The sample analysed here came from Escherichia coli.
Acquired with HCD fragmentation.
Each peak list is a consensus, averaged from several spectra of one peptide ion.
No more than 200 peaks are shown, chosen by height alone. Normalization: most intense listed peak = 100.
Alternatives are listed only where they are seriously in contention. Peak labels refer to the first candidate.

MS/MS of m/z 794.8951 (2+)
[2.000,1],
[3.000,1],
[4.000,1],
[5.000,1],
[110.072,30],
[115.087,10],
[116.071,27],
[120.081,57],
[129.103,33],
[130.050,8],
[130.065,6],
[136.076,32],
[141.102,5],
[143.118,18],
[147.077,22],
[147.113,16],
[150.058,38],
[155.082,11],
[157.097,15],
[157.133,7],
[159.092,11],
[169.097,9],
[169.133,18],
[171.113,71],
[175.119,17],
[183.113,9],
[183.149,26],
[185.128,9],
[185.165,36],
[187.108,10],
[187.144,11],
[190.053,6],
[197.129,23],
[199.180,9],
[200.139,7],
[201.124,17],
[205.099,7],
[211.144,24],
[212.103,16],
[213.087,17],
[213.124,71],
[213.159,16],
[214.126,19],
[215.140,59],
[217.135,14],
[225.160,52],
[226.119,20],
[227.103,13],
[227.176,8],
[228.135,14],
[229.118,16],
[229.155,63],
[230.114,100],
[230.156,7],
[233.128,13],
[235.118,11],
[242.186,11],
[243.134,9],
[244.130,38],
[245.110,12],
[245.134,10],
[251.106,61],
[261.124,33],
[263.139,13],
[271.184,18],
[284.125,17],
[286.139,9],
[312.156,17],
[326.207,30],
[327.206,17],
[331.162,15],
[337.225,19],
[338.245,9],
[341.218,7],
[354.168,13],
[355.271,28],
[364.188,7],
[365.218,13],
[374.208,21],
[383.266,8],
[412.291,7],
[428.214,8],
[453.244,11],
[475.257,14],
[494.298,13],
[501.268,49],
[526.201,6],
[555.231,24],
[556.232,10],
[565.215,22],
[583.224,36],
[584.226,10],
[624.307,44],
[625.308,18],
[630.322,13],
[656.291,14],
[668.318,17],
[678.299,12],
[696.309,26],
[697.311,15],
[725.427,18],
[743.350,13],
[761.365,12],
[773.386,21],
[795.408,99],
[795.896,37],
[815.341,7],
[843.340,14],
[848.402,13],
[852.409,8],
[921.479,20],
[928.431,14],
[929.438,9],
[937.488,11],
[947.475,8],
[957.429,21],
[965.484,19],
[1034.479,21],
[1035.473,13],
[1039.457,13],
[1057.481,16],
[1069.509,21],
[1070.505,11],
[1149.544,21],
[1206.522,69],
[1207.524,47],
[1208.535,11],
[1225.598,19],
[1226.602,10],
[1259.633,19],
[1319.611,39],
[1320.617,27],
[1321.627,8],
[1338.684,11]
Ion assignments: 150.06 (y1 +M); 251.11 (y2 +T); 364.19 (y3 +L); 624.31 (y5 +PY); 761.37 (y6 +H); 848.40 (y7 +S); 1034.48 (y8 +W); 1206.52 (y10 +GD); 1319.61 (y11 +L); 171.11 (b2 +LG); 383.27 (b4 +VL); 965.48 (b9); 1225.60 (b11 +PY); 1338.68 (b12 +L); 743.35 (y6-18); 947.48 (b9-18); 143.12 (a2); 242.19 (a3); 355.27 (a4); 937.49 (a9); 286.14 (internal LGD); 327.21 (internal GVLG); 374.21 (internal PYL); 475.26 (internal PYLT); 526.20 (internal DWSH); 110.07 (imm(H)); 136.08 (imm(Y)); 159.09 (imm(W)); 625.31 (y5 iso1); 1035.47 (y8 iso1); 1207.52 (y10 iso1); 1208.54 (y10 iso2); 1226.60 (b11 iso1); 1320.62 (y11 iso1); 1321.63 (y11 iso2)
Likeliest peptide: LGVLGDWSHPYLTM
Confidence: high, 99%
Taxon: Escherichia coli
Order taken from the database: L1-G2, G5-D6, P10-Y11